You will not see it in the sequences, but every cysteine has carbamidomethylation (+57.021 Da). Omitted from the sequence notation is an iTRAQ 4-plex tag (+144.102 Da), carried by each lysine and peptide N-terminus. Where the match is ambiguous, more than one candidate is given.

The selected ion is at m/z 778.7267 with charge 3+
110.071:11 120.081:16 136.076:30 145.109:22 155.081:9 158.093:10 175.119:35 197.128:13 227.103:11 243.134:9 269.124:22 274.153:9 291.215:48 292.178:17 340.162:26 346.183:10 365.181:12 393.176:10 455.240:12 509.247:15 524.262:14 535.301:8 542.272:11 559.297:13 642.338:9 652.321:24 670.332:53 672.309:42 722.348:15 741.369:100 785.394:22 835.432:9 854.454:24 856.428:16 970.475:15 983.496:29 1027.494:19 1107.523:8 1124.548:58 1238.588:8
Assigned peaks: 120.081: immonium F, 136.076: immonium Y, 145.109: tag ion, 155.081: internal PG, 158.093: y1-NH3, 175.119: y1, 243.134: internal IE, 269.124: internal NPG, 292.178: b1, 340.162: internal PGNA, 346.183: y3, 455.240: b2, 509.247: y4, 524.262: b3-H2O, 542.272: b3, 642.338: a4, 652.321: b4-H2O, 670.332: b4, 672.309: y5, 741.369: b5, 785.394: y6, 854.454: b6, 856.428: y7, 970.475: y8, 983.496: b7, 1027.494: y9, 1107.523: y10-NH3, 1124.548: y10, 1238.588: y11
Peptide call: FYSQAIELNPGNAIYYGNR 0.99
PTMs: only the fixed ones
Calculated mass: 2333.1562 Da
Mass error: +0.9 ppm
Intensity explained: 81%
Bonds covered: 17 of 18
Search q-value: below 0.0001
Organism: Mus musculus
Precursor neutral mass: 2333.158 Da

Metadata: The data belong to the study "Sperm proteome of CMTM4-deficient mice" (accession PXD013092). The sample was obtained from Mus musculus. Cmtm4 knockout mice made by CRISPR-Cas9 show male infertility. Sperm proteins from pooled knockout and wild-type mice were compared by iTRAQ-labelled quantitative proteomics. Conditions of this sample: material: sperm; itraq mix: Cmtm4 knockout and wild type. Peptides were generated by digestion with trypsin. Spectra were acquired on Q Exactive.